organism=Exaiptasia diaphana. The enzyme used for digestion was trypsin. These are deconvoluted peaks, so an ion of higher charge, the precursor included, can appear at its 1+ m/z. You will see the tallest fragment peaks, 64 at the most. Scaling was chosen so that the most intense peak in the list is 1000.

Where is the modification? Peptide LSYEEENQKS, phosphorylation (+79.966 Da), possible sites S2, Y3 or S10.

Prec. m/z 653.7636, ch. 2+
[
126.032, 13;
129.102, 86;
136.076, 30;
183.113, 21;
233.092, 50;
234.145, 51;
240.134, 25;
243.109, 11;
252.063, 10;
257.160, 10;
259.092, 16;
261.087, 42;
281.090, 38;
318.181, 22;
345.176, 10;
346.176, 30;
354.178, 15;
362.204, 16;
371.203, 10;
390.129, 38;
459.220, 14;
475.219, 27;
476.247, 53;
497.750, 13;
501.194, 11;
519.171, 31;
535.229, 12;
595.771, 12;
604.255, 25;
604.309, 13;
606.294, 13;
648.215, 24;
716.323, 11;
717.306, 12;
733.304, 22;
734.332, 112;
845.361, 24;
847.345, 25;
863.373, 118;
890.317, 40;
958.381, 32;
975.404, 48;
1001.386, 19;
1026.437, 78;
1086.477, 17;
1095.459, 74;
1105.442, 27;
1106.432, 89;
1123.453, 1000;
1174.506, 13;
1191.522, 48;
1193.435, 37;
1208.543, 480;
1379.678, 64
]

It is S2, and not Y3, that fits b2 at 281.090 and y8 at 1026.437. Judged by y6 at 734.332, y7 at 863.373 and y8 at 1026.437, the fit is to S2 and not to S10. The residue carrying it is S2: LS(+79.97)YEEENQKS.

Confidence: 0.99
Assignments: 234.15 is y2; 362.20 is y3; 476.25 is y4; 734.33 is y6; 863.37 is y7; 1026.44 is y8; 1193.44 is y9; 281.09 is b2; 345.18 is y3-NH3; 459.22 is y4-NH3; 716.32 is y6-H2O; 717.31 is y6-NH3; 845.36 is y7-H2O; 1095.46 is y9-H3PO4; 183.11 is b2-H3PO4; 346.18 is b3-H3PO4; 475.22 is b4-H3PO4; 733.30 is b6-H3PO4; 847.35 is b7-H3PO4; 975.40 is b8-H3PO4; 371.20 is NQK internal; 501.19 is EENQ internal; 136.08 is imm(Y)